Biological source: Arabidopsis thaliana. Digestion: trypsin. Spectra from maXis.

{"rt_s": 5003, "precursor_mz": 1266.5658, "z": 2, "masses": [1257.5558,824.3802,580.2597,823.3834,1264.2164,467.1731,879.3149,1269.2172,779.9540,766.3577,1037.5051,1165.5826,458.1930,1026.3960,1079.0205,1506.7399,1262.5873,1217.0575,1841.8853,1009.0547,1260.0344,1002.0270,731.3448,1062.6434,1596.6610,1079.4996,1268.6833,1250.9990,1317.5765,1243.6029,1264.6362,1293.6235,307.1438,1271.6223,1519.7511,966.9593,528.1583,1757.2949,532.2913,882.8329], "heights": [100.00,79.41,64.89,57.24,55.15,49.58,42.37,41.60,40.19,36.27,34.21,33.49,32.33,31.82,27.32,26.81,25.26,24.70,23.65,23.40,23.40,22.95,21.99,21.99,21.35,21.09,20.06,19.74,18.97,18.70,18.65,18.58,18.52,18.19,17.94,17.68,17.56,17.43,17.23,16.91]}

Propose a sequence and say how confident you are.
1. (+42.01)-SVMDESGMFNVQQTIGSVLC(+57.02)C(+57.02)K 0.99

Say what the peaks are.
307.14 = y2 | 467.17 = y3 | 580.26 = y4 | 766.36 = y6 | 823.38 = y7 | 879.31 = b8 | 1026.40 = b9 | 1037.51 = y9 | 1165.58 = y10 | 1257.56 = parent-H2O^2 | 1293.62 = y11 | 1506.74 = y13 | 1596.66 = b14 | 1841.89 = y16

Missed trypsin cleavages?
Zero missed sites.

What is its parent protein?
60S ribosomal export protein NMD3 (AT9943_LOCUS6298, A0A7G2EB84), residues 123 to 144 (shared; other genes: 3).